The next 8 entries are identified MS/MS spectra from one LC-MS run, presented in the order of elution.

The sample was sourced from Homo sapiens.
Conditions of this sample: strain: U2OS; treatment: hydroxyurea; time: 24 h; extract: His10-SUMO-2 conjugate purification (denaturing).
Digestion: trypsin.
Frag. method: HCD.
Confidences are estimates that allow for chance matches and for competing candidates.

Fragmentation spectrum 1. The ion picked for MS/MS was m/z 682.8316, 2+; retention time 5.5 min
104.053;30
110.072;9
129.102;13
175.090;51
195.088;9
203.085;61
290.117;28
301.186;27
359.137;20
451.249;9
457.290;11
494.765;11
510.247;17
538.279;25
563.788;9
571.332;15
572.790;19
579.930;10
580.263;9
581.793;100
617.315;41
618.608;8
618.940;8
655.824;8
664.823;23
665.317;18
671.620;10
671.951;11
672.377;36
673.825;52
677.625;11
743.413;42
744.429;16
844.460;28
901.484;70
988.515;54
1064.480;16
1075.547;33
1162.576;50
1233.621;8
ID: MASSSGTATNRPGK [99%]
From protein: MAX gene-associated protein (MGA, Q8IWI9)
Observed mass: 1363.649 Da
Peak assignments:
* 104.053 = immonium M
* 129.102 = y1-H2O
* 175.090 = a2
* 203.085 = b2
* 290.117 = b3
* 301.186 = y3
* 359.137 = b4-H2O
* 451.249 = y9++
* 457.290 = y4
* 494.765 = y10++
* 538.279 = y11++
* 571.332 = y5
* 572.790 = y12-H2O++
* 581.793 = y12++
* 617.315 = y13++
* 672.377 = y6
* 673.825 = p-H2O++
* 743.413 = y7
* 844.460 = y8
* 901.484 = y9
* 988.515 = y10
* 1064.480 = b11
* 1075.547 = y11
* 1162.576 = y12
* 1233.621 = y13

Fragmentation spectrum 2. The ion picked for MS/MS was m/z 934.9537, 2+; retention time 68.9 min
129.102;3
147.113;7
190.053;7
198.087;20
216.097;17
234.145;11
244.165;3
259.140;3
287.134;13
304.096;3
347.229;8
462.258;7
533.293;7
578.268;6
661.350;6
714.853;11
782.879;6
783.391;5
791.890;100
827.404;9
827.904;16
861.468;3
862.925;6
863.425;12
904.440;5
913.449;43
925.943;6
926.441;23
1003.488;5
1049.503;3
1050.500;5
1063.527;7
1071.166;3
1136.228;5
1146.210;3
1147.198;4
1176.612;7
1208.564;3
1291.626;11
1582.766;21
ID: [+43.0058]-TAAPGHDLSDTVQADLSK [99%]
From protein: Leucine-rich repeat and calponin homology domain-containing protein 1 (LRCH1, Q9Y2L9)
Observed mass: 1867.893 Da
Peak assignments:
* 129.102 = y1-H2O
* 147.113 = y1
* 198.087 = b2-H2O
* 216.097 = b2
* 234.145 = y2
* 259.140 = a3
* 287.134 = b3
* 347.229 = y3
* 462.258 = y4
* 533.293 = y5
* 578.268 = b6
* 661.350 = y6
* 714.853 = y13++
* 782.879 = y15-H2O++
* 791.890 = y15++
* 827.404 = y16++
* 827.904 = y16++ isotope
* 861.468 = y8
* 862.925 = y17++
* 863.425 = y17++ isotope
* 925.943 = p-H2O++
* 926.441 = p-NH3++
* 1063.527 = y10
* 1176.612 = y11
* 1208.564 = b12
* 1291.626 = y12
* 1582.766 = y15

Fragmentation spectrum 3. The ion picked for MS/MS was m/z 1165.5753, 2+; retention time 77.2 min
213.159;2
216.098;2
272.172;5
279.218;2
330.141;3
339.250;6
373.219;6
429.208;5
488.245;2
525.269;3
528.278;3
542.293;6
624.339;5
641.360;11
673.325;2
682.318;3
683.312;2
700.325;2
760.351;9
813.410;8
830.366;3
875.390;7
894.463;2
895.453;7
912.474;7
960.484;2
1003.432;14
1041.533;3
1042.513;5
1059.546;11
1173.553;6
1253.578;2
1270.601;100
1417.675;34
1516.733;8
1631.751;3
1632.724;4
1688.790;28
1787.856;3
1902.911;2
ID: IVSQNVGDVFPGIQDSGQDTPR with an M+1 precursor [90%]
From protein: Zinc finger and BTB domain-containing protein 20 (ZBTB20, Q9HC78)
Observed mass: 2329.136 Da (M+1 peak)
Peak assignments:
* 213.159 = b2
* 216.098 = int SQ
* 272.172 = y2
* 330.141 = int SQN
* 373.219 = y3
* 429.208 = int VSQN
* 488.245 = y4
* 525.269 = b5-NH3
* 542.293 = b5
* 624.339 = b6-NH3
* 641.360 = b6
* 673.325 = y6
* 700.325 = y13-H2O++
* 760.351 = y7
* 813.410 = b8
* 875.390 = y8
* 894.463 = b9-H2O
* 895.453 = b9-NH3
* 912.474 = b9
* 1003.432 = y9
* 1041.533 = b10-H2O
* 1042.513 = b10-NH3
* 1059.546 = b10
* 1173.553 = y11
* 1253.578 = y12-NH3
* 1270.601 = y12
* 1417.675 = y13
* 1516.733 = y14
* 1631.751 = y15
* 1688.790 = y16
* 1787.856 = y17

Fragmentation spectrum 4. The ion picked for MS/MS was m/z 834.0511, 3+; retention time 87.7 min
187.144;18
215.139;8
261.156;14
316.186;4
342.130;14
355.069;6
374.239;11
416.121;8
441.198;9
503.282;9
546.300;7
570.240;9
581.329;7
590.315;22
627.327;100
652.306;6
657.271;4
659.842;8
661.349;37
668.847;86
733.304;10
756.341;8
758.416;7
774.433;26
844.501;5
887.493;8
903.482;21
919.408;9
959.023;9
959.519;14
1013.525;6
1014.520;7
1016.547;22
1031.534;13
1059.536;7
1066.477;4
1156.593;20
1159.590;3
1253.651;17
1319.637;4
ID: VSPEDVEYFNC[+57.0215]QQELASELNK with an M+1 precursor [90%]
From protein: Chromodomain-helicase-DNA-binding protein 2 (CHD2, O14647)
Observed mass: 2499.131 Da (M+1 peak)
Peak assignments:
* 261.156 = y2
* 342.130 = int PED
* 374.239 = y3
* 441.198 = int PEDV
* 503.282 = y4
* 570.240 = int PEDVE
* 590.315 = y5
* 661.349 = y6
* 733.304 = int PEDVEY
* 756.341 = b7
* 774.433 = y7
* 903.482 = y8
* 919.408 = b8
* 1013.525 = y9-H2O
* 1014.520 = y9-NH3
* 1031.534 = y9
* 1066.477 = b9
* 1159.590 = y10
* 1319.637 = y11

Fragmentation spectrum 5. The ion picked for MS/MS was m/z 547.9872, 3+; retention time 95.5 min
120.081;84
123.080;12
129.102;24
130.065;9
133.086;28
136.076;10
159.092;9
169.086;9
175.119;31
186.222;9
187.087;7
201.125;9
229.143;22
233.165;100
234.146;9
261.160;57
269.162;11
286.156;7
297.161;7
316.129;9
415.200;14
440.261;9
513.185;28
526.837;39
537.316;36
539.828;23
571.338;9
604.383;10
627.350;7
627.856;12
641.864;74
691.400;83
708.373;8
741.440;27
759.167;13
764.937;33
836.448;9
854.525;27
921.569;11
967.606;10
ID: LFVWEILHSTIRK [99%]
From protein: Nuclear cap-binding protein subunit 1 (NCBP1, Q09161)
Observed mass: 1640.940 Da
Peak assignments:
* 120.081 = immonium F
* 129.102 = y1-H2O
* 159.092 = immonium W
* 233.165 = a2
* 261.160 = b2
* 286.156 = int VW
* 316.129 = int WE
* 415.200 = int VWE
* 539.828 = y9-H2O++
* 604.383 = y5
* 641.864 = y10++
* 691.400 = y11++
* 741.440 = y6
* 764.937 = y12++
* 854.525 = y7
* 967.606 = y8

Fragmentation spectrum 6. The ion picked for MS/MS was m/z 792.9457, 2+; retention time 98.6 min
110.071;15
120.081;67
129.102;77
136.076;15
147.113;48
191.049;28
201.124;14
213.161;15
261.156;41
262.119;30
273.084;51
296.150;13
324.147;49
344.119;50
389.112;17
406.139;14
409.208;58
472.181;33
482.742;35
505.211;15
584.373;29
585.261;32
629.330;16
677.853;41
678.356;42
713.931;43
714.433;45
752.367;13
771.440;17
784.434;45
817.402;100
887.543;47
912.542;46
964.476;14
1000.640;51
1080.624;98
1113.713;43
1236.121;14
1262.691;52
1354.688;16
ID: [+43.0058]-DGGAQLLFRPLLNK [99%]
From protein: Anoctamin-10 (ANO10, Q9NW15)
Observed mass: 1583.877 Da
Peak assignments:
* 120.081 = immonium F
* 129.102 = y1-H2O
* 147.113 = y1
* 261.156 = y2
* 273.084 = b3
* 344.119 = b4
* 472.181 = b5
* 584.373 = y5
* 585.261 = b6
* 713.931 = y13++
* 714.433 = y13++ isotope
* 784.434 = p-NH3++
* 887.543 = y7
* 1000.640 = y8
* 1113.713 = y9

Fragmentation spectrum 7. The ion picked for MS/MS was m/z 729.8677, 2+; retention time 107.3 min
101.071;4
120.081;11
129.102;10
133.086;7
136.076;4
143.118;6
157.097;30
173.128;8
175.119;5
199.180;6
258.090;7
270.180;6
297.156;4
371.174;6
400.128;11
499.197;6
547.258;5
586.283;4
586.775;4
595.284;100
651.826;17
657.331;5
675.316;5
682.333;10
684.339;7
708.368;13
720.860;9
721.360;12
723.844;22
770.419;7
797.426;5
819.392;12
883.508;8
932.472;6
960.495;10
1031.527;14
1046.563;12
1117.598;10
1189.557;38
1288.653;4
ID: [+43.0058]-LLPC[+57.0215]LHSFC[+57.0215]LR [99%]
From protein: E3 ubiquitin-protein ligase TRIM33 (TRIM33, Q9UPN9)
Observed mass: 1457.721 Da
Peak assignments:
* 120.081 = immonium F
* 129.102 = a1
* 157.097 = b1
* 175.119 = y1
* 258.090 = int PC[+57.0215]
* 270.180 = b2
* 371.174 = int LPC[+57.0215]
* 586.775 = y9-NH3++
* 595.284 = y9++
* 651.826 = y10++
* 682.333 = y5
* 720.860 = p-H2O++
* 721.360 = p-NH3++
* 819.392 = y6
* 932.472 = y7
* 1189.557 = y9

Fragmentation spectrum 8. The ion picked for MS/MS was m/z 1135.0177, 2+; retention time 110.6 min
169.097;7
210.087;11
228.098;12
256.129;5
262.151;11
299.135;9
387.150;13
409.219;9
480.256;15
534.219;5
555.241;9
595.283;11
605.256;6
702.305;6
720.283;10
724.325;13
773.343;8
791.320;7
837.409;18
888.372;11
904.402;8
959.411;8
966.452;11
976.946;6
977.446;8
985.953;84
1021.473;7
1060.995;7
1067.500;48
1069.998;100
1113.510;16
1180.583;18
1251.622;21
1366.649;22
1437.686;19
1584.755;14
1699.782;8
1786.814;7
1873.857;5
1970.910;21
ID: [+43.0058]-SPAPSSDFADAITELEDAFSR [99%]
From protein: IQ motif and SEC7 domain-containing protein 1 (IQSEC1, Q6DN90)
Observed mass: 2268.021 Da
Peak assignments:
* 169.097 = int PA
* 210.087 = b2-H2O
* 228.098 = b2
* 256.129 = int APS
* 262.151 = y2
* 299.135 = b3
* 387.150 = int PSSD
* 409.219 = y3
* 480.256 = y4
* 534.219 = int PSSDF
* 555.241 = int PAPSSD
* 595.283 = y5
* 605.256 = int PSSDFA
* 724.325 = y6
* 837.409 = y7
* 966.452 = y8
* 976.946 = y18-H2O++
* 977.446 = y18-NH3++
* 985.953 = y18++
* 1021.473 = y19++
* 1060.995 = y20-H2O++
* 1067.500 = y9
* 1069.998 = y20++
* 1180.583 = y10
* 1251.622 = y11
* 1366.649 = y12
* 1437.686 = y13
* 1584.755 = y14
* 1699.782 = y15
* 1786.814 = y16
* 1873.857 = y17
* 1970.910 = y18